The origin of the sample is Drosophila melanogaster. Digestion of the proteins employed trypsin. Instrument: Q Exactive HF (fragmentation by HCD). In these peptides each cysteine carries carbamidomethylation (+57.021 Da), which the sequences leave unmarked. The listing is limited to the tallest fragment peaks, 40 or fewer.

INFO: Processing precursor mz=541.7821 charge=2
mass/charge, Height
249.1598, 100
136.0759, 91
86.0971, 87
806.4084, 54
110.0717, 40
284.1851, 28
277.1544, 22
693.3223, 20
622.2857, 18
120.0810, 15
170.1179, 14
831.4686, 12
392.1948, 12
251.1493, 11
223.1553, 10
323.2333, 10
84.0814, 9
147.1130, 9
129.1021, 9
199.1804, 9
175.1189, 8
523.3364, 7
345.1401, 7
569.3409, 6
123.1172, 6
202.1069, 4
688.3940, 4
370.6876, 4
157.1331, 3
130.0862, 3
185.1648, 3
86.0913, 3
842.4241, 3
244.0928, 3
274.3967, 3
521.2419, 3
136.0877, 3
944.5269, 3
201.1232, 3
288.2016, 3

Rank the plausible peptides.
YILATENMK
Confidence: 99%

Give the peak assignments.
84.0814 imm. K-NH3; 86.0971 imm. L/I; 129.1021 y1-H2O; 130.0862 y1-NH3; 136.0759 imm. Y; 147.1130 y1; 244.0928 int. EN; 249.1598 a2; 277.1544 b2; 345.1401 int. TEN; 392.1948 y3; 521.2419 y4; 622.2857 y5; 693.3223 y6; 806.4084 y7

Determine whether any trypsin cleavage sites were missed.
None were missed.

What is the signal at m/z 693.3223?
The peak at m/z 693.3223 is assigned to y6, which represents the last 6 residues (ATENMK), charge 1+.

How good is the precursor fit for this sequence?
Computed m/z 541.7812, giving +1.7 ppm error.